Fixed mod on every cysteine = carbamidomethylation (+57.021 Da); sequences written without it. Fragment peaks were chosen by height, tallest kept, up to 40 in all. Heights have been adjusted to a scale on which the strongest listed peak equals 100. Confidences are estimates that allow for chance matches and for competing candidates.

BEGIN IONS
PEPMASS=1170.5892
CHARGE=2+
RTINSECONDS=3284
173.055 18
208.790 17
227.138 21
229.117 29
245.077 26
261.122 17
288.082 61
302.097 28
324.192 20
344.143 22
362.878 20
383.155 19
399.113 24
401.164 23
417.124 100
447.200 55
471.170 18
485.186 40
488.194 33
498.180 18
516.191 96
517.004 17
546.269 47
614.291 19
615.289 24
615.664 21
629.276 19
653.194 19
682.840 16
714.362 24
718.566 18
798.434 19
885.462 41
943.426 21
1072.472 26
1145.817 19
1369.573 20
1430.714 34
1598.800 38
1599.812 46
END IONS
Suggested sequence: DGDEVILPAPYWVSYFEIVK, fairly confident, 90%
Modified residues: none; Elemental formula: C113H162N22O32; Precursor error: -3.7 ppm; Species: Flavobacterium johnsoniae; Measured neutral mass: 2339.164 Da; Termini: one end was not made by the enzyme; Stretches of unproven order: D1-G2, P8-A9, P10-V13, Y15-K20
Fragment assignments: 417.124 = b_4 | 516.191 = b_5 | 288.082 = b_3 | 447.200 = internal PYW | 546.269 = internal PYWV | 1599.812 = y_13 isotope | 885.462 = y_7 | 1598.800 = y_13 | 1430.714 = y_11 | 488.194 = a_5 | 302.097 = internal GDE | 615.289 = internal PAPYW | 399.113 = b_4-H2O | 401.164 = internal GDEV | 344.143 = internal DEV | 798.434 = y_6 | 629.276 = b_6 | 498.180 = b_5-H2O | 173.055 = b_2

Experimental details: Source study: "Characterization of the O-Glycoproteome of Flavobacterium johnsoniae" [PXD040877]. The biological source of the sample is Flavobacterium johnsoniae UW101. Conditions of this sample: strain: UW101; material: soluble fraction; extract: SDS-PAGE gel bands, trypsin digest. Digest: trypsin. MS/MS acquired on Orbitrap Fusion Lumos.